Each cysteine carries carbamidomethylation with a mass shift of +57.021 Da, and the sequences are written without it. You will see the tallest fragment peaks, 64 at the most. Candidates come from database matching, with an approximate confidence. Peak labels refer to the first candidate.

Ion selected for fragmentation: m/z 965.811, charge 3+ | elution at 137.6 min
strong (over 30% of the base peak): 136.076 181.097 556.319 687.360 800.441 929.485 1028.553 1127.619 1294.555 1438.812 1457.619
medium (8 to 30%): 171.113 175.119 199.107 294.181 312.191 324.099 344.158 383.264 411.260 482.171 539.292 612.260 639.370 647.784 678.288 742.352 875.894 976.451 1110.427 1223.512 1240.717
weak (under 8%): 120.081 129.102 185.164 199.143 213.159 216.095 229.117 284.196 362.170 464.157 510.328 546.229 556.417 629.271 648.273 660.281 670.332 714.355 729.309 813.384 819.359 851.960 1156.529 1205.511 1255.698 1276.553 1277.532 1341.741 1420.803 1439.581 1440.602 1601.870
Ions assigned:
| m/z | ion |
|---|---|
| 136.076 | Y immonium |
| 171.113 | int. GL |
| 175.119 | y1 |
| 181.097 | int. TP-H2O |
| 185.164 | int. LV-CO |
| 199.107 | int. TP |
| 199.143 | int. VV |
| 213.159 | int. LV |
| 216.095 | int. TN |
| 229.117 | int. VE |
| 294.181 | int. PTL-H2O |
| 312.191 | int. PTL |
| 324.099 | b2 |
| 344.158 | int. YPT-H2O |
| 362.170 | int. YPT |
| 411.260 | int. PTLV |
| 464.157 | b4-H2O |
| 482.171 | b4 |
| 510.328 | int. PTLVV |
| 539.292 | y5-NH3 |
| 556.319 | y5 |
| 629.271 | int. PVGCTN |
| 639.370 | int. PTLVVE |
| 660.281 | b6-H2O |
| 670.332 | y6-NH3 |
| 678.288 | b6 |
| 687.360 | y6 |
| 800.441 | y7 |
| 929.485 | y8 |
| 1028.553 | y9 |
| 1110.427 | b10 |
| 1127.619 | y10 |
| 1205.511 | b11-H2O |
| 1223.512 | b11 |
| 1240.717 | y11 |
| 1276.553 | b12-H2O |
| 1277.532 | b12-NH3 |
| 1294.555 | b12 |
| 1341.741 | y12 |
| 1420.803 | y13-H2O |
| 1438.812 | y13 |
| 1439.581 | b13-H2O |
| 1440.602 | b13-NH3 |
| 1457.619 | b13 |
| 1601.870 | y14 |
Peptide matches: {"YCGTPVGCTNIAYPTLVVELMPNGLR": "confident, 99%"}
Mods: only the fixed ones | Theoretical neutral mass: 2894.4129 Da | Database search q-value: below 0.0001

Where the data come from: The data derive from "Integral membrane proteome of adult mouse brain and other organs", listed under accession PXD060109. Sample species: Mus musculus. Conditions of this sample: genotype: wild type; material: intestine; extract: integral membrane fraction (carbonate-extracted); time: adult. Digestion of the proteins employed trypsin.